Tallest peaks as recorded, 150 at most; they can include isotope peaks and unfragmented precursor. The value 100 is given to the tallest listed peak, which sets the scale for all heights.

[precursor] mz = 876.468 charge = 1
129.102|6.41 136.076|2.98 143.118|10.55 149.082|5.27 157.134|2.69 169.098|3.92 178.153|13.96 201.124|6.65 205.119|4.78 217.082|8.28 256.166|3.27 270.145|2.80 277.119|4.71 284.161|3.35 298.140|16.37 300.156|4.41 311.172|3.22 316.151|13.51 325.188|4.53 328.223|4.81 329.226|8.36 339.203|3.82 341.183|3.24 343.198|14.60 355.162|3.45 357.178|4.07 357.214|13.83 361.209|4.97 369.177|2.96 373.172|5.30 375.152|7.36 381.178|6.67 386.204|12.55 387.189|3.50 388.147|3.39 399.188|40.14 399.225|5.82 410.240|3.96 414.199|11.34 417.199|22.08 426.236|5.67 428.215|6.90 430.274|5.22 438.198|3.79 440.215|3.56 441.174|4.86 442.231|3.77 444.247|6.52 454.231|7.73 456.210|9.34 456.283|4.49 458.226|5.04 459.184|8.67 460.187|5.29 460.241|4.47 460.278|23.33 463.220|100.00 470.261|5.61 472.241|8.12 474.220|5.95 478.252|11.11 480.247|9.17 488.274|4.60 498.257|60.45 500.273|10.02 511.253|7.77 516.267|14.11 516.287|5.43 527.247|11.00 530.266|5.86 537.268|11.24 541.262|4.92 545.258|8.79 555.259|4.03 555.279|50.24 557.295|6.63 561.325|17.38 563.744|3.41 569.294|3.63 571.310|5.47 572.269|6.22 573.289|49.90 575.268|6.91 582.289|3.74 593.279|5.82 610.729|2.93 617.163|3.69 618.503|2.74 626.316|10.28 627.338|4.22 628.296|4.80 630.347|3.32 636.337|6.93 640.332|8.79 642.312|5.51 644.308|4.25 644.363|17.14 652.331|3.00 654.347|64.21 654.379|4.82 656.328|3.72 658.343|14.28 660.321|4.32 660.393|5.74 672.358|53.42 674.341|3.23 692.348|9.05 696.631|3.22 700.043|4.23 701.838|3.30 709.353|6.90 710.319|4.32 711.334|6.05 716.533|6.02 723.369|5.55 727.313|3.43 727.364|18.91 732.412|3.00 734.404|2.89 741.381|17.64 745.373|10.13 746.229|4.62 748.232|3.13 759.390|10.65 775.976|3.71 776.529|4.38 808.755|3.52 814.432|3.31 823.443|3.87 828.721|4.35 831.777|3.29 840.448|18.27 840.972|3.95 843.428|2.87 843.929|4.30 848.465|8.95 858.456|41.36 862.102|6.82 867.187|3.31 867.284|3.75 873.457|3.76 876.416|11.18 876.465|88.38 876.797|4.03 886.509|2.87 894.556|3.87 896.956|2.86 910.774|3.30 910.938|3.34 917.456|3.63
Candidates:
1. SEVTVGVSV - 0.99
Elemental formula: C37H65N9O15; Calculated monoisotopic mass: 875.4600 Da; Backbone bonds with an ion: 7 of 8; Organism: Homo sapiens
Annotated peaks: 201.124 [internal VT]; 205.119 [y2]; 217.082 [b2]; 256.166 [internal VGV]; 316.151 [b3]; 343.198 [y4-H2O]; 357.214 [internal VTVG]; 361.209 [y4]; 399.188 [b4-H2O]; 417.199 [b4]; 460.278 [y5]; 488.274 [a5]; 498.257 [b5-H2O]; 516.267 [b5]; 555.279 [b6-H2O]; 561.325 [y6]; 573.289 [b6]; 644.363 [a7]; 654.347 [b7-H2O]; 660.393 [y7]; 672.358 [b7]; 741.381 [b8-H2O]; 759.390 [b8]; 858.456 [prec-H2O]; 876.465 [prec]

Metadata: Biological source: Homo sapiens. Immunopeptidomics of the human ECN90 beta-cell line, resting or exposed to interferon-alpha, to see how the cytokine changes the HLA class I peptide repertoire. Only interferon-alpha-treated runs are present in this subset, with biological replicates split into odd and even HPLC fractions. Sample conditions: strain: ECN90 beta-cell line; material: pancreatic beta cells; treatment: interferon-alpha; fraction: odd HPLC fractions pool. The peptides went into the measurement without being digested by a protease. The peptides were measured on Q Exactive HF.